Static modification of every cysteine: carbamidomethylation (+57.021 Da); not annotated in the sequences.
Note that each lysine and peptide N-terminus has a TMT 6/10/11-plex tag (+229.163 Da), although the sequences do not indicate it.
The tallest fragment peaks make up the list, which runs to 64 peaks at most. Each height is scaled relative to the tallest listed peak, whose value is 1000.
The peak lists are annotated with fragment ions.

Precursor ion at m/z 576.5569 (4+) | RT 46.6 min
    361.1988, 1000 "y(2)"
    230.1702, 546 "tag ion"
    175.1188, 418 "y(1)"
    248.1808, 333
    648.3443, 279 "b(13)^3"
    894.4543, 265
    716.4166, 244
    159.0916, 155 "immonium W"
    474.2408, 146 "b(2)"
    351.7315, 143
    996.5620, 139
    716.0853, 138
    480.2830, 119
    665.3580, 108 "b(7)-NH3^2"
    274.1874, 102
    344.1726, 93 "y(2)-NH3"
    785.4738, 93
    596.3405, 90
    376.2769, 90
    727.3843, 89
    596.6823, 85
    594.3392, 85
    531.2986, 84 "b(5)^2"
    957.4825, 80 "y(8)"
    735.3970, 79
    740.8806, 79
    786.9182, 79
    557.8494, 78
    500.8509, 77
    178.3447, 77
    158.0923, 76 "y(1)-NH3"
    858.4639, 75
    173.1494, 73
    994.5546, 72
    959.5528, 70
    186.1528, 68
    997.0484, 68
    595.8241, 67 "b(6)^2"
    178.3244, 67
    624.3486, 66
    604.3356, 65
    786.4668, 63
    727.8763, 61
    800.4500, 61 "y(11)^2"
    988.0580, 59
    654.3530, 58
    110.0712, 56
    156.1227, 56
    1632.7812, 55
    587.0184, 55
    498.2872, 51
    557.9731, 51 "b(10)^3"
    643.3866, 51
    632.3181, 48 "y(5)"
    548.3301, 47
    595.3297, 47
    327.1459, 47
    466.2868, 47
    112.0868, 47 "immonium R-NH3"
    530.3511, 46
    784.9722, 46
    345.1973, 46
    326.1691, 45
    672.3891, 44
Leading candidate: EDTEKERPVEVGDWR
Assignment confidence: 0.98
Also possible: none
Mods: only the fixed ones
Molecular formula: C94[13C]8H161N25[15N]2O33
Calculated mass: 2302.1959 Da
Explained intensity: 44%
Bonds covered: 8 of 14
Protein match: Troponin I, slow skeletal muscle (TNNI1, P19237)

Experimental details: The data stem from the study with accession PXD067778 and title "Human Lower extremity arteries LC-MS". Species of origin: Homo sapiens. Recorded for this sample: material: lower extremity artery. Digest: trypsin. Instrument: TripleTOF 5600 (fragmentation by HCD).